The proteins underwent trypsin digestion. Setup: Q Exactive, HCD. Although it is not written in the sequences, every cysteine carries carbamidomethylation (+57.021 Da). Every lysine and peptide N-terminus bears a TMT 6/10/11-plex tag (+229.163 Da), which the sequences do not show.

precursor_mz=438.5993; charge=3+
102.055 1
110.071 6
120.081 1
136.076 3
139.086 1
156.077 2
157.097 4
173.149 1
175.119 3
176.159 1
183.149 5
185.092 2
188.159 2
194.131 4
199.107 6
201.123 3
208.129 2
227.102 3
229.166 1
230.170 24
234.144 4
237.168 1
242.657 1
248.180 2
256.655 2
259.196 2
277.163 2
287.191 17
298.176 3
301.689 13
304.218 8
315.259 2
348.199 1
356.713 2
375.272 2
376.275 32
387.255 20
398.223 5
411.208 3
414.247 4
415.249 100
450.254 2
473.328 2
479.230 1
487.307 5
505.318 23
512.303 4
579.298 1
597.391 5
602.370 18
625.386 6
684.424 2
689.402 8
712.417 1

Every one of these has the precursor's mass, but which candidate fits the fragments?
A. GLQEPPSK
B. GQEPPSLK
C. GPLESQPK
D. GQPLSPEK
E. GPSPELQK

Option D: GQPLSPEK.

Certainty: 0.99
Annotation:
imm(E)	102.055
internal-SP-CO	157.097
internal-SP	185.092
internal-PE-CO	199.107
internal-LS	201.123
internal-PE	227.102
cleaved tag	230.170
a1	259.196
b1	287.191
internal-PLS	298.176
y3 2+	301.689
y1	376.275
a2	387.255
b2-NH3	398.223
b2	415.249
y2-H2O	487.307
y2	505.318
b3	512.303
a4	597.391
y3	602.370
b4	625.386
a5	684.424
y4	689.402
b5	712.417